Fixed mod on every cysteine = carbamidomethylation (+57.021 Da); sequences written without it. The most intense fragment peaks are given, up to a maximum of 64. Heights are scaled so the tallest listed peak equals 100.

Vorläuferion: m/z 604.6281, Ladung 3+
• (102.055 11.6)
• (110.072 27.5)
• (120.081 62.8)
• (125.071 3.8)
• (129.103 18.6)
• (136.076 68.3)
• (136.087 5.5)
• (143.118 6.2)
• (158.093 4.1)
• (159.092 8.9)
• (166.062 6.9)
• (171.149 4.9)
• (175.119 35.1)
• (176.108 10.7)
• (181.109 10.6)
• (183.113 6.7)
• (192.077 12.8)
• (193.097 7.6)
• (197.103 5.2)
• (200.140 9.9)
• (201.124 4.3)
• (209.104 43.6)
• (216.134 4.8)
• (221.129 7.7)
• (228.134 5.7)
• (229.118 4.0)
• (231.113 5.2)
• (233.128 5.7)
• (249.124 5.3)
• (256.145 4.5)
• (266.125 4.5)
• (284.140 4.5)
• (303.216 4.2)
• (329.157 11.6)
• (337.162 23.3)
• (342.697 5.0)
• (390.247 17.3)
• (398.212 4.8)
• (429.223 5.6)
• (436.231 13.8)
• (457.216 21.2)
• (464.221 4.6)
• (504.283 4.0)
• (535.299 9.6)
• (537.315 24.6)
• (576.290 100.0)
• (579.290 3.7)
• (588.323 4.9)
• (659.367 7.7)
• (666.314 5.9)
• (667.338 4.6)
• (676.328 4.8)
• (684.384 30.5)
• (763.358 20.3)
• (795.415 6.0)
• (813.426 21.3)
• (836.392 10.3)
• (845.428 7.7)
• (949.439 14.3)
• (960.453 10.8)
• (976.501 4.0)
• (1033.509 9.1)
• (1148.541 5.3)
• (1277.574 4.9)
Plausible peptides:
  AHQVVEDGYEFFSKR, 0.99
Modifications: none
Formula: C82H118N22O25
Explained intensity: 57%
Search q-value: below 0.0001
Source protein: Serine/threonine-protein phosphatase PP1 (pph-3, Q9UW86)
Organism: Neurospora crassa
Measured neutral mass: 1810.862 Da
Order taken from the database: A1-H2
Identified fragments:
imm(E)	102.055
imm(H)	110.072
imm(F)	120.081
imm(Y)	136.076
y1-NH3	158.093
y1	175.119
a2	181.109
internal-QV-CO	200.140
internal-VE-CO	201.124
b2	209.104
internal-SK	216.134
internal-QV	228.134
internal-VE	229.118
internal-HQ	266.125
y2	303.216
b3	337.162
y5++	342.697
y3	390.247
y6-H2O++	398.212
b4	436.231
b5	535.299
y4	537.315
y5	684.384
y6-H2O	795.415
y6	813.426
b8	836.392
y8	1033.509
y9	1148.541
y10	1277.574

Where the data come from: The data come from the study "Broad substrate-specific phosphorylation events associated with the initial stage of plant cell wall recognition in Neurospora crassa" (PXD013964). The specimen is from Neurospora crassa. Digestion enzyme: trypsin. Spectra were acquired on Q Exactive.